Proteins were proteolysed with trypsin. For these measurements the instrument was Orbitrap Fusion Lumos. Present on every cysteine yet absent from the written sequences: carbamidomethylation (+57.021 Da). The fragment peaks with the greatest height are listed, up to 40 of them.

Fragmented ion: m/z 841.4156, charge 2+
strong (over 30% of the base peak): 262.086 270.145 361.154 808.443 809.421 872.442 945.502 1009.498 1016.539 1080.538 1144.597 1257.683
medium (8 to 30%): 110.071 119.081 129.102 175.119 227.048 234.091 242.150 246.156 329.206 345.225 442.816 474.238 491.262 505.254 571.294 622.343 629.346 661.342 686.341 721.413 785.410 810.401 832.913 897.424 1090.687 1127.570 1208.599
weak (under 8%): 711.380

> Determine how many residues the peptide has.
The peptide is 15 residues long.

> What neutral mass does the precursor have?
1680.817 Da. Working: subtract the proton mass 1.00728 from the m/z, then multiply by 2.

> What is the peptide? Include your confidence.
TCVLQAHSVGM[Oxidation]HVAR
Posterior probability: 99%

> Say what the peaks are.
110.071 → imm. H
175.119 → y1
234.091 → a2
242.150 → internal LQ
246.156 → y2
262.086 → b2
345.225 → y3
361.154 → b3
474.238 → b4
505.254 → y9^2
622.343 → y6-CH4SO
629.346 → y12-CH4SO^2
661.342 → y12^2
686.341 → y6
721.413 → y7-CH4SO
785.410 → y7
808.443 → y8-CH4SO
809.421 → precursor-CH4SO^2
810.401 → b7
872.442 → y8
897.424 → b8
945.502 → y9-CH4SO
1009.498 → y9
1016.539 → y10-CH4SO
1080.538 → y10
1144.597 → y11-CH4SO
1208.599 → y11
1257.683 → y12-CH4SO

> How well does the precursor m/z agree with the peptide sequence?
Calculation gives m/z 841.4167, hence an error of -1.3 ppm.

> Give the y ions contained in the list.
y1, y2, y3, y6, y7, y8, y9, y10, y11 and y12.